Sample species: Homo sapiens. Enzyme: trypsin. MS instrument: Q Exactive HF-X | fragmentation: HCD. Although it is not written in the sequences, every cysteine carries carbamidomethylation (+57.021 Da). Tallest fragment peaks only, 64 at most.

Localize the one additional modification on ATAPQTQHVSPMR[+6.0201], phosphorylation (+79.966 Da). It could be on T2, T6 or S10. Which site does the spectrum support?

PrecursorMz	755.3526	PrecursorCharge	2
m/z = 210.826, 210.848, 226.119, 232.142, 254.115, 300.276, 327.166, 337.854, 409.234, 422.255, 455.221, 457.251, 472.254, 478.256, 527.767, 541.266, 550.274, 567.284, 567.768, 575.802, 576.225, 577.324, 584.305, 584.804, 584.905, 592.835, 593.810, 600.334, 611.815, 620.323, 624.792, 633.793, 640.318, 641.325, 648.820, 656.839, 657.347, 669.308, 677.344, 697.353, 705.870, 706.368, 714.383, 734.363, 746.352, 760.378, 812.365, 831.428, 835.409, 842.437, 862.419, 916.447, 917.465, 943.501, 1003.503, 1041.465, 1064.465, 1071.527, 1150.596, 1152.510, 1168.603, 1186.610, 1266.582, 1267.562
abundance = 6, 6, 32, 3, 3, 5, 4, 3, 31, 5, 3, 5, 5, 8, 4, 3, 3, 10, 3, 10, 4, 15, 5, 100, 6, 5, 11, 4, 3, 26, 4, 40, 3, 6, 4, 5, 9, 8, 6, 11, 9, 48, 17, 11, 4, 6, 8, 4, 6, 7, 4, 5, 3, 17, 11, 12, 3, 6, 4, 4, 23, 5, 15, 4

The observation of y4 at 576.225, y6 at 812.365 and b8 at 835.409 is consistent with S10 and inconsistent with T6. It is S10, and not T2, that fits y10++ at 633.793, y8 at 1041.465 and y10 at 1266.582. The modification is placed on S10, which gives ATAPQTQHVS[+79.9663]PMR[+6.0201].

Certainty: high, 99%
Fragment ions: 584.804 y10-H3PO4++ | 706.368 precursor-H3PO4++ | 633.793 y10++ | 226.119 b3-H2O | 409.234 y3 | 620.323 y11-H3PO4++ | 1168.603 y10-H3PO4 | 943.501 y8-H3PO4 | 714.383 y6-H3PO4 | 577.324 y5-H3PO4 | 1266.582 y10 | 1041.465 y8 | 1003.503 b10-H3PO4 | 812.365 y6 | 478.256 y4-H3PO4 | 669.308 y11++ | 842.437 y7-H3PO4 | 835.409 b8 | 472.254 y8-H3PO4++ | 1152.510 y9-NH3 | 624.792 y10-H2O++ | 576.225 y4 | 746.352 precursor-H2O++ | 327.166 internal-PQT